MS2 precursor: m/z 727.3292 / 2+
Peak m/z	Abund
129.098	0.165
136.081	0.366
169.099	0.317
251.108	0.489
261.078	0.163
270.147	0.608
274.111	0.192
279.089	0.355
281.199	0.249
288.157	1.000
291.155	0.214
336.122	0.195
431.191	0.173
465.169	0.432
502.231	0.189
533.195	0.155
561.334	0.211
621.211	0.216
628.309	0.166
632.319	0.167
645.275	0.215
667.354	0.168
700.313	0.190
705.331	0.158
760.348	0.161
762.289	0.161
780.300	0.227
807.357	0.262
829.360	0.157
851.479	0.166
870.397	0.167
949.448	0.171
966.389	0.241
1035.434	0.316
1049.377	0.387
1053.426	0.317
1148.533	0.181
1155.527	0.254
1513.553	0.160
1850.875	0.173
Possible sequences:
#1 DYGELSDWSLPAT (confident, 99%)
Molecular formula: C65H92N14O24; Theoretical neutral mass: 1452.6409 Da; Explained intensity: 44%; Cleavages seen: 6 of 12; Source protein: Interleukin-27 subunit beta (EBI3, Q14213); Position in protein: 210-222; Protein's organism: Homo sapiens
Peak identities: 288.157 y3 | 336.122 b3 | 465.169 b4 | 780.300 b7 | 966.389 b8 | 1053.426 b9 | 270.147 y3-H2O | 762.289 b7-H2O | 1035.434 b9-H2O | 251.108 a2 | 169.099 int PA | 502.231 int LSDW

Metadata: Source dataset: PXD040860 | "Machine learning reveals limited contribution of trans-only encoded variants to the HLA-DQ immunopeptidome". Sample from Homo sapiens. Recorded for this sample: run type: fraction series; strain: IHW09004; material: HLA-homozygous B lymphoblastoid cells; medium: RPMI with 15% fetal bovine serum and sodium pyruvate; extract: HLA-DQ-bound peptides (SPVL3 antibody affinity eluate); fraction: RP-HPLC fraction 24. Peptides analyzed as is, no protease digest. Instrument | TripleTOF 5600.